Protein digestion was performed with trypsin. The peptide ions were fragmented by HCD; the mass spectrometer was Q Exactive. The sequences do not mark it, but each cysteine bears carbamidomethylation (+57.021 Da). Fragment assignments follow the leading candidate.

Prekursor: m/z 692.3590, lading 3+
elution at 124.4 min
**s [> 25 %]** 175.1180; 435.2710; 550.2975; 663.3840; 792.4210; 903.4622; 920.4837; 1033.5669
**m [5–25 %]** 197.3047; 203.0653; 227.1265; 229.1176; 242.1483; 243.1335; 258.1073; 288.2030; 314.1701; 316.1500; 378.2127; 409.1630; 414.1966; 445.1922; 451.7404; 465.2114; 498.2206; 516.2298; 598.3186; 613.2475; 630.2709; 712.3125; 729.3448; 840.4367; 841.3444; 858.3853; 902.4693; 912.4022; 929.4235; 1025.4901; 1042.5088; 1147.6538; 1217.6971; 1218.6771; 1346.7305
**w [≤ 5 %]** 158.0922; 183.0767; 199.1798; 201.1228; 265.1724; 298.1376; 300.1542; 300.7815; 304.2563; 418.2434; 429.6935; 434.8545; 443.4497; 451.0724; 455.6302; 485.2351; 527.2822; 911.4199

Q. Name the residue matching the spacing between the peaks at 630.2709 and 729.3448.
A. Spacing 99.0739 -> valine (V), residue mass 99.0684.

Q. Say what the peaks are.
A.
175.1180  y1
288.2030  y2
435.2710  y3
550.2975  y4
663.3840  y5
792.4210  y6
920.4837  y7
1033.5669  y8
1217.6971  y10
1346.7305  y11
203.0653  b2
316.1500  b3
445.1922  b4
516.2298  b5
630.2709  b6
729.3448  b7
858.3853  b8
929.4235  b9
1042.5088  b10
158.0922  y1-17
418.2434  y3-17
902.4693  y7-18
903.4622  y7-17
451.7404  y7-18^2+
298.1376  b3-18
498.2206  b5-18
613.2475  b6-17
712.3125  b7-17
841.3444  b8-17
911.4199  b9-18
912.4022  b9-17
1025.4901  b10-17
201.1228  internal DL-28
229.1176  internal DL
242.1483  internal IQ
243.1335  internal LE
258.1073  internal QE
300.1542  internal VEA
314.1701  internal LEA
414.1966  internal EANV

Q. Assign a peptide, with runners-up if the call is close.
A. SDLEANVEALIQEIDFLR (firm, 99%)

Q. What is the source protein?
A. Keratin, type II cuticular Hb3 (KRT83, P78385), residues 228 to 245 (shared; other genes: 2).